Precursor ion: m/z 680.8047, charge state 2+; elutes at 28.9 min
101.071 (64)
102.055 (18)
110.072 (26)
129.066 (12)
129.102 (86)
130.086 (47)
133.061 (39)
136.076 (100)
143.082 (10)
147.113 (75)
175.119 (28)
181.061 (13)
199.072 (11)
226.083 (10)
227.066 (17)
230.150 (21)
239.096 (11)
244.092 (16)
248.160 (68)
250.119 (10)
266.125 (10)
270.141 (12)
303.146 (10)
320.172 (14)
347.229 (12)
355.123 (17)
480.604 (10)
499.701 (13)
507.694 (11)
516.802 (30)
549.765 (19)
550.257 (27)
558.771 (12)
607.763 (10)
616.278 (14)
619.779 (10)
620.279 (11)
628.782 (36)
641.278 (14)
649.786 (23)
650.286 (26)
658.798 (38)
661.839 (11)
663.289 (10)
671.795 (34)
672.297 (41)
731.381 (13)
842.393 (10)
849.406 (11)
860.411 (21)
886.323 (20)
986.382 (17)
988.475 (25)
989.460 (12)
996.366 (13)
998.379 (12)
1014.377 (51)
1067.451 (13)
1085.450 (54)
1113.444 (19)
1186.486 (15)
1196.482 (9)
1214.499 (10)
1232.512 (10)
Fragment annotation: 147.113 y1, 248.160 y2, 347.229 y3, 860.411 y7, 988.475 y8, 558.771 y9²⁺, 616.278 y10²⁺, 886.323 b7, 1014.377 b8, 1113.444 b9, 1214.499 b10, 129.102 y1-H2O, 130.086 y1-NH3, 230.150 y2-H2O, 842.393 y7-H2O, 549.765 y9-H2O²⁺, 550.257 y9-NH3²⁺, 607.763 y10-NH3²⁺, 227.066 b2-H2O, 355.123 b3-H2O, 996.366 b8-H2O, 1196.482 b10-H2O, 102.055 a1, 986.382 a8, 1085.450 a9, 671.795 precursor-H2O²⁺, 672.297 precursor-NH3²⁺, 244.092 internal DQ, 101.071 imm(Q), 136.076 imm(Y)
Match: EDQQEYAQVTK plus a sodium ion in place of a proton (+21.982 Da), site not determined
Conf.: high
Close rivals: -
Species: Drosophila melanogaster

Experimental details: The sample analysed here came from Drosophila melanogaster. Proteins were cut into peptides with trypsin. Spectra were recorded on Q Exactive using HCD fragmentation.